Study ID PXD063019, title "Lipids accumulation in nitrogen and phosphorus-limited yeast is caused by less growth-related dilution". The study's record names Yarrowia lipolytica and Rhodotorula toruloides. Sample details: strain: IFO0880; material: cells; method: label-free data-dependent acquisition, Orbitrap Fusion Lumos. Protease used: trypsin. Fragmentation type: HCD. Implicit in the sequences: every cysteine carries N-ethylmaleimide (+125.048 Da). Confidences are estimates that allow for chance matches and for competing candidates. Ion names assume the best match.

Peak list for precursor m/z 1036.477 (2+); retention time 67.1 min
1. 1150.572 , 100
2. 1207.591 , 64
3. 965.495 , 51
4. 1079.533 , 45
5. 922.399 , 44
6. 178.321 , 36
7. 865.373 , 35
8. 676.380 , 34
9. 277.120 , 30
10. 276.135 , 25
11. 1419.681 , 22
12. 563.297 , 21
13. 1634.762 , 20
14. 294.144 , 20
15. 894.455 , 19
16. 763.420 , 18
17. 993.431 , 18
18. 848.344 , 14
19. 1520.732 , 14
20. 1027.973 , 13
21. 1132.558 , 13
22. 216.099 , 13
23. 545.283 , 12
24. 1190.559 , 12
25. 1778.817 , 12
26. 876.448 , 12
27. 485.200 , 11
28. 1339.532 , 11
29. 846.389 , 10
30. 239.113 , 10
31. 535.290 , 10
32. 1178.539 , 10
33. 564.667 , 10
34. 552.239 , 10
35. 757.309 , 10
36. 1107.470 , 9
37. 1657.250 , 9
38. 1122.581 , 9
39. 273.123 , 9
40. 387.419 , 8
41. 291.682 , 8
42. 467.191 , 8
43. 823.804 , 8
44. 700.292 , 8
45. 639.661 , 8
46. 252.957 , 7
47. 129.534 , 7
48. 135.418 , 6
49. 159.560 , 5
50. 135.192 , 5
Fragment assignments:
- 294.14: y2 +QF
- 552.24: y5 +NGS
- 865.37: y8 +PDT
- 922.40: y9 +G
- 993.43: y10 +A
- 1107.47: y11 +N
- 239.11: b2 +HT
- 563.30: b6
- 676.38: b7 +L
- 763.42: b8 +S
- 894.46: b9 +M
- 965.50: b10 +A
- 1079.53: b11 +N
- 1150.57: b12 +A
- 1207.59: b13 +G
- 1419.68: b15 +PD
- 1520.73: b16 +T
- 1634.76: b17 +N
- 846.39: b18++ +G
- 1778.82: b19 +S
- 276.14: y2-H2O
- 277.12: y2-NH3
- 848.34: y8-NH3
- 545.28: b6-H2O
- 876.45: b9-H2O
- 1132.56: b12-H2O
- 1190.56: b13-NH3
- 1122.58: a12
- 1027.97: parent-NH3++
- 216.10: internal TN
- 485.20: internal PDTNG
Peptide: HTGPGLLSMANAGPDTNGSQF
Estimated confidence: almost certain, 99%
Not ruled out: -
Mods: none
Formula: C87H134N26O31S
Share of listed intensity explained: 80%
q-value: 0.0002
Order not fixed by the main ion series: H1-T2, G3-L6, P14-D15, Q20-F21